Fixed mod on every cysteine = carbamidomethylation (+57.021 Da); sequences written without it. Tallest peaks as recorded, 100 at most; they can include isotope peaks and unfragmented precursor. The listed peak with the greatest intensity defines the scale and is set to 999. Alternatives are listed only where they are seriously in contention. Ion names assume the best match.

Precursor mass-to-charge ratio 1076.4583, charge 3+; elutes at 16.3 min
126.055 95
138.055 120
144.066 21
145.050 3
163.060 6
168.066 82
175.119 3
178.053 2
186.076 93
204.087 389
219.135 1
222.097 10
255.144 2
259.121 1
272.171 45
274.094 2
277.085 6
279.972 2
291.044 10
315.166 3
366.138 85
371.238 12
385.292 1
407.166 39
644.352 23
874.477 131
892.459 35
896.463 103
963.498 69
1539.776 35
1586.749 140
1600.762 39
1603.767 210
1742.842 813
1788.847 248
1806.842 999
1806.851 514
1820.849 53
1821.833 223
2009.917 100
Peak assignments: y2 at 272.171, y3 at 371.238, y5 at 644.352, y7 at 892.459, y8 at 963.498, HexNAc fragment oxonium at 138.055, HexNAc fragment oxonium at 144.066, HexNAc-2H2O oxonium at 168.066, HexNAc-H2O oxonium at 186.076, HexNAc oxonium at 204.087, HexHexNAc oxonium at 366.138, Y0 at 1603.767, Y1 at 1806.851, Y2 at 2009.917
Possible sequences:
1. EM(ox)LHN(HexNAc4Hex5)ATFCLVPR via the M+1 peak (prob. 90%)
Elemental formula: C131H212N24O65S2; Calculated monoisotopic mass: 3225.3463 Da; From protein: Exostosin-1 (EXT1, Q16394); Location: 326-338; Protein's organism: Homo sapiens; Neutral mass: 3226.353 Da (M+1 peak); Order not shown by the fragments: E1-N5, T7-F8, C9-L10, P12-R13

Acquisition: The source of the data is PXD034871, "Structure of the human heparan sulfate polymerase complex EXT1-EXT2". Sample source (organism): Homo sapiens. Sample conditions: strain: FreeStyle 293-F; material: purified recombinant protein complex (EXT1-EXT2); genotype: co-expression of N-terminally truncated EXT1 and EXT2 (His-tagged, secreted); extract: in-gel trypsin digest. Protease used: trypsin. Recorded on Q Exactive.